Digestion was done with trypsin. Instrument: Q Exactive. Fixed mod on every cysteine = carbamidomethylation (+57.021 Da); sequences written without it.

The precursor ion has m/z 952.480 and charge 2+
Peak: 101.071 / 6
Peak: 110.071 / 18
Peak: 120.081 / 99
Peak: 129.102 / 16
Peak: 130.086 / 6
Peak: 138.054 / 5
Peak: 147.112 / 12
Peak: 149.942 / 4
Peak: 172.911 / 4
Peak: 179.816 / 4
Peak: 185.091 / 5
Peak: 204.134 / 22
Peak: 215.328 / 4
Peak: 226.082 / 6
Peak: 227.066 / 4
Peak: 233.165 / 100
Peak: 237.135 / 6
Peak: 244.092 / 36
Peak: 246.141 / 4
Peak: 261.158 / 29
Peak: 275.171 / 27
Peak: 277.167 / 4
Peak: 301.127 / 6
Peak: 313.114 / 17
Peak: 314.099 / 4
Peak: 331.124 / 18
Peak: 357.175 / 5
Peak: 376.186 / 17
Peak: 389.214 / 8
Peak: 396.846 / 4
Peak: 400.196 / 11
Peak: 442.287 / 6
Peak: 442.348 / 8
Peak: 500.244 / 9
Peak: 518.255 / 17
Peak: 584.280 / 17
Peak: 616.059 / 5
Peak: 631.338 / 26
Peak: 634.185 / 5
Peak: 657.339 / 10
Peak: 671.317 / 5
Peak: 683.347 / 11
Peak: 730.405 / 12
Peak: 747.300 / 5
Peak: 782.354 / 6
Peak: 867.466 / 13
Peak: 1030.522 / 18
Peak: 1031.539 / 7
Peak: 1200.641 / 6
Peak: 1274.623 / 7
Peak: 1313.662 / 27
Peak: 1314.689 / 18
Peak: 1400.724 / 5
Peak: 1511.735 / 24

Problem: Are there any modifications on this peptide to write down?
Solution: Nope.

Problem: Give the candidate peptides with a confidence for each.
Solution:
1. FIDQSPSVYHVIENAGK: very high, 99%

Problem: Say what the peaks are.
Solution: 101.07 [immonium Q], 110.07 [immonium H], 120.08 [immonium F], 129.10 [y1-H2O], 130.09 [y1-NH3], 147.11 [y1], 185.09 [int. SP], 204.13 [y2], 233.17 [a2], 237.14 [int. HV], 244.09 [int. DQ], 261.16 [b2], 275.17 [y3], 301.13 [int. YH], 313.11 [int. DQS-H2O], 331.12 [int. DQS], 357.18 [int. IDQ], 376.19 [b3], 389.21 [y4], 400.20 [int. VYH], 500.24 [y5-H2O], 518.26 [y5], 584.28 [int. PSVYH], 631.34 [y6], 657.34 [y12(2+)], 683.35 [int. PSVYHV], 730.41 [y7], 867.47 [y8], 1030.52 [y9], 1313.66 [y12], 1400.72 [y13], 1511.74 [y14-NH3]